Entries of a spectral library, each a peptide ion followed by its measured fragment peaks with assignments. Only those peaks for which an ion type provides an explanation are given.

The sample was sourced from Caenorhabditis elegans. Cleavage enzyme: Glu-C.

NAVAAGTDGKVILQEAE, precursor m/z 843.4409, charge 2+
[458.196,5%] <y4-H2O>; [476.190,14%] <y4>; [484.244,2%] <b6>; [492.755,2%] <b11²⁺>; [571.260,2%] <y5-H2O>
[585.293,3%] <b7>; [589.276,24%] <y5>; [700.334,6%] <b8>; [801.433,5%] <y7>; [1097.595,18%] <b12>
[1101.566,3%] <y10>; [1202.620,2%] <y11>; [1210.673,17%] <b13>; [1241.615,3%] <y12-H2O>; [1259.634,11%] <y12>
[1320.730,2%] <b14-H2O>; [1330.690,3%] <y13>; [1338.741,24%] <b14>; [1401.701,6%] <y14>; [1450.758,6%] <b15-NH3>
[1467.776,65%] <b15>; [1520.818,6%] <b16-H2O>; [1538.819,31%] <b16>; [1685.872,100%] <precursor>
Posterior probability: 0.99